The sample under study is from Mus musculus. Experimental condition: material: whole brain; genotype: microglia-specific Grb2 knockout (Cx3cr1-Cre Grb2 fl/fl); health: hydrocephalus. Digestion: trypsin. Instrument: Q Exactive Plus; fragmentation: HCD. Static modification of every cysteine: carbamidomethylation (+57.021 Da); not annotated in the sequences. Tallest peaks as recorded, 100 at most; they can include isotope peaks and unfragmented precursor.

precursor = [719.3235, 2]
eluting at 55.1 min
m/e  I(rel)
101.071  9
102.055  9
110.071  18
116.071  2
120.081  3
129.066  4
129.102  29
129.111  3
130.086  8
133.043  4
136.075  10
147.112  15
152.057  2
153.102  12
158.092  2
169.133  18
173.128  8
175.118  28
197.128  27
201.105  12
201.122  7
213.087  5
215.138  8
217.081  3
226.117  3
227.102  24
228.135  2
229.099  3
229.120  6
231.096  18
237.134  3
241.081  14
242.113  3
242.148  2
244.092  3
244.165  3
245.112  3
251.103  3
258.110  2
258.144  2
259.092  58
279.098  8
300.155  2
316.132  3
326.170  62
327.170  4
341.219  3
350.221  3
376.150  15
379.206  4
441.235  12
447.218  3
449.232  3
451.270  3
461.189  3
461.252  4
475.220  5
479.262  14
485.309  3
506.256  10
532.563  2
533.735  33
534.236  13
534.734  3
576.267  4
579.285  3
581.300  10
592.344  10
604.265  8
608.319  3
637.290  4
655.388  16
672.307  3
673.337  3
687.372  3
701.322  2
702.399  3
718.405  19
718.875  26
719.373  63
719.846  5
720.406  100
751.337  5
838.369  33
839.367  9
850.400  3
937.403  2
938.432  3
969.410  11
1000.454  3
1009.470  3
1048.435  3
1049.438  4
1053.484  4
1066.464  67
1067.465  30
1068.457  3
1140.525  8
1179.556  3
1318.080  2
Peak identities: a1 102.06 | y1-H2O 129.10 | y1-NH3 130.09 | y1 147.11 | a2 231.10 | b2-H2O 241.08 | b2 259.09 | internal PMS 316.13 | y4 449.23 | y5 506.26 | y10²⁺ 533.74 | y10²⁺ isotope 534.24 | y10²⁺ 2nd isotope 534.73 | y6 637.29 | y7 751.34 | y8 838.37 | y8 isotope 839.37 | y9 969.41 | y10-NH3 1049.44 | y10 1066.46 | y10 isotope 1067.47 | y11 1179.56
Proposed peptides:
1. EEIPMSNMGSNTK	near certain
Modified residues: none
Mass error: +3.4 ppm
Matched intensity: 35%
Bond coverage: 9 of 12
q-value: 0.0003
Neutral mass: 1436.632 Da
Residues the ladder does not order: S10-T12